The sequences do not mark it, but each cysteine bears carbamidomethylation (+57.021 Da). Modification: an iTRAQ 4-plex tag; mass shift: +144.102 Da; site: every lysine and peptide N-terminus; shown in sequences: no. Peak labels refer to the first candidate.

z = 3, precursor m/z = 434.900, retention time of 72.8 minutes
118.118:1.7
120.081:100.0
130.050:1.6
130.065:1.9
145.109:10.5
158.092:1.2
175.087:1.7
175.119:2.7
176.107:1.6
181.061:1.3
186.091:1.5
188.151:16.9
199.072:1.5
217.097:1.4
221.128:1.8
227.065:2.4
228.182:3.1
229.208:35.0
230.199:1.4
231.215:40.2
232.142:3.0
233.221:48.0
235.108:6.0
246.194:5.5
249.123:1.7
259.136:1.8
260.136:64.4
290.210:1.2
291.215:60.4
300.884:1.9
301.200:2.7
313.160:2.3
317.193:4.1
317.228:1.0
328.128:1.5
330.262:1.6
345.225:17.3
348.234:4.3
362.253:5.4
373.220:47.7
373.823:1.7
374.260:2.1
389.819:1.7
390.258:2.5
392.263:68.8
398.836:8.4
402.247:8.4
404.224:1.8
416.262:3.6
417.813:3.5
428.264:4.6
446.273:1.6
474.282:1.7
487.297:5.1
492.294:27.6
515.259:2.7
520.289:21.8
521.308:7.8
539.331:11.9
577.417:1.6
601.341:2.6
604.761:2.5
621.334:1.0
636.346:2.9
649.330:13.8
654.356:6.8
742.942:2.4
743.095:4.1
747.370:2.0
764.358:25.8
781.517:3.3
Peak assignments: 291.215: y1; 392.263: y2; 539.331: y3; 654.356: y4; 260.136: b1; 373.220: b2; 520.289: b3; 649.330: b4; 764.358: b5; 636.346: y4-H2O; 232.142: a1; 345.225: a2; 492.294: a3; 621.334: a4; 221.128: FT-CO internal; 249.123: FT internal; 120.081: imm. F; 145.109: intact tag
Proposed sequence: DLFEDFTK
Estimated probability: 99%
PTMs: only the fixed ones | Elemental formula: C55[13C]6H91N11[15N]2O18 | Calculated monoisotopic mass: 1301.6747 Da | Cleavages seen: 7 of 7 | Protein: UDP-N-acetylmuramate--L-alanine ligase (murC, Q5F6L9) | Taxon: Neisseria gonorrhoeae | Neutral mass: 1301.678 Da

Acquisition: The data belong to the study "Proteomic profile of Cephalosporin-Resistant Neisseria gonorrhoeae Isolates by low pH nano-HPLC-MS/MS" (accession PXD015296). This one is from Neisseria gonorrhoeae. Sample details: material: cells; medium: GC agar; time: 20 h growth; extract: whole-cell lysate, tryptic peptides; itraq channels: reference strain ATCC 49226 (114) and three cephalosporin-resistant clinical isolates (115, 116, 117). The proteins were cleaved with trypsin. Instrument = Q Exactive.